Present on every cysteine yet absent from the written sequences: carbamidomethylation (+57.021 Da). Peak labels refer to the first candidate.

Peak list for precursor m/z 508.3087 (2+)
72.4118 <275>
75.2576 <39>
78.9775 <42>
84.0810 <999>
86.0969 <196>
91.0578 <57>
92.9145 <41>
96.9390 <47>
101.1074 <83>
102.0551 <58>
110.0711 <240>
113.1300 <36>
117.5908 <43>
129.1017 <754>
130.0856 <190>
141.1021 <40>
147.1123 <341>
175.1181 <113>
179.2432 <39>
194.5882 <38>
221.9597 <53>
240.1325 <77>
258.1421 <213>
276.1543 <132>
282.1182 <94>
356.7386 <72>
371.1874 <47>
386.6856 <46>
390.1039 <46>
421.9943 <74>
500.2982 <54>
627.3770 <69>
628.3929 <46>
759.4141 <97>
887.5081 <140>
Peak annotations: immonium K-NH3 (84.0810), immonium L/I (86.0969), a1+ (101.1074), immonium E (102.0551), y1-H2O+ (129.1017), y1-NH3+ (130.0856), y1+ (147.1123), y2-H2O+ (258.1421), y2+ (276.1543), internal QEL (371.1874), b5+ (627.3770), y6+ (759.4141), y7+ (887.5081)
Assignment: KKQELIEK [99%]
Modifications: none
Molecular formula: C45H82N12O14
Calculated mass: 1014.6073 Da
Error: -4.4 ppm
Matched intensity: 67%
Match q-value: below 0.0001
Species: Nitrospira moscoviensis

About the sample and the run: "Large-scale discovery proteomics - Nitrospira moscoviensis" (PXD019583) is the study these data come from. Taxon: Nitrospira moscoviensis. Conditions of this sample: run type: fraction series; strain: M-1; genome: NZ_CP011801.1; material: cells; medium: NOB mineral salts medium with nitrite; setting: membrane bioreactor, steady state; extract: soluble protein fraction, high pH reversed-phase fractionated; fraction: high pH fraction 8. Cleavage enzyme: trypsin. Tandem mass spectra were obtained on Q Exactive.